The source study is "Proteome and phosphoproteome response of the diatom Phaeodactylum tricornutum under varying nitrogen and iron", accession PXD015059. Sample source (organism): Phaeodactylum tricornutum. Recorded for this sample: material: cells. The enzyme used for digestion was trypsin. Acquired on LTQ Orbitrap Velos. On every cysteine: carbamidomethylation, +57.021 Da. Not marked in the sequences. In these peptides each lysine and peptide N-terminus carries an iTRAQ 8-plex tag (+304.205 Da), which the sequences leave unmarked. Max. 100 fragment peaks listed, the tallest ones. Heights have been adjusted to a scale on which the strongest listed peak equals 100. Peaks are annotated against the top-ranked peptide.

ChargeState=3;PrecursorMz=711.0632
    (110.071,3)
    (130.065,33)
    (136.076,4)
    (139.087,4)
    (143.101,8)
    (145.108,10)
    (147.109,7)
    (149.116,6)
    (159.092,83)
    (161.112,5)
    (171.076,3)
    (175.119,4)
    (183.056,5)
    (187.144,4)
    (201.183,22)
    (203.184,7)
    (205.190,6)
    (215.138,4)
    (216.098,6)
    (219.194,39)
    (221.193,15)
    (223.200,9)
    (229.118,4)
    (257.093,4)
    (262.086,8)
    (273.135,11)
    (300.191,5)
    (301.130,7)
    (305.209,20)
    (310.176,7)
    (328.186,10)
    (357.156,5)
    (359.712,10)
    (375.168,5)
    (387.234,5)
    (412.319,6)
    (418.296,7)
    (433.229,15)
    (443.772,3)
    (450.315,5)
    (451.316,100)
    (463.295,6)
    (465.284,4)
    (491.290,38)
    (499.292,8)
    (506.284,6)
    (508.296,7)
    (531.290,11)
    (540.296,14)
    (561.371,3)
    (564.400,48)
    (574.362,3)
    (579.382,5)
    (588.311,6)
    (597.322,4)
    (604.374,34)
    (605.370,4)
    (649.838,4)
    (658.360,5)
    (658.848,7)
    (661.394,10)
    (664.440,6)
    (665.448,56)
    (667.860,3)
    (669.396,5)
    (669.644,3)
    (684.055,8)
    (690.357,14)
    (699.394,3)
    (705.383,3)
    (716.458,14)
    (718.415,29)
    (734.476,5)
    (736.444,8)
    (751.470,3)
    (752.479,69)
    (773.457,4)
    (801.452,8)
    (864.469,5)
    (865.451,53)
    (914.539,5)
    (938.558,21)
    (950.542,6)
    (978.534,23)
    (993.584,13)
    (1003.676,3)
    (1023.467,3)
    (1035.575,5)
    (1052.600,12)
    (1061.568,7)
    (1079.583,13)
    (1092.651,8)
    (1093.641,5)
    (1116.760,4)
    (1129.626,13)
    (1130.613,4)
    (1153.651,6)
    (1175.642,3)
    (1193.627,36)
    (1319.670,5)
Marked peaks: 451.32 y1 | 564.40 y2 | 665.45 y3 | 752.48 y4 | 938.56 y5 | 1052.60 y6 | 1153.65 y7 | 491.29 b1 | 604.37 b2 | 661.39 b3 | 718.42 b4 | 865.45 b5 | 978.53 b6 | 1079.58 b7 | 1193.63 b8 | 1035.58 y6-NH3 | 801.45 b5-CH4SO | 914.54 b6-CH4SO | 1061.57 b7-H2O | 1129.63 b8-CH4SO | 463.30 a1 | 950.54 a6 | 705.38 precursor-NH3+++ | 187.14 internal LT-CO | 215.14 internal LT | 216.10 internal TN | 262.09 internal GGM(ox) | 273.14 internal NW-CO | 301.13 internal NW | 357.16 internal WST-H2O | 375.17 internal WST | 159.09 imm W | 305.21 whole tag
First choice: WLGGM(ox)LTNWSTLK 99%
Modified residues: oxidation on M5
Precursor mass error: -3.7 ppm
Intensity explained: 60%
Backbone bonds with an ion: 12 of 12
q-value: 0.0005
Source protein: Small ribosomal subunit protein uS2c (rps2, A0T0E0)
Location: 96-108
Taxon: Phaeodactylum tricornutum
Observed mass: 2130.168 Da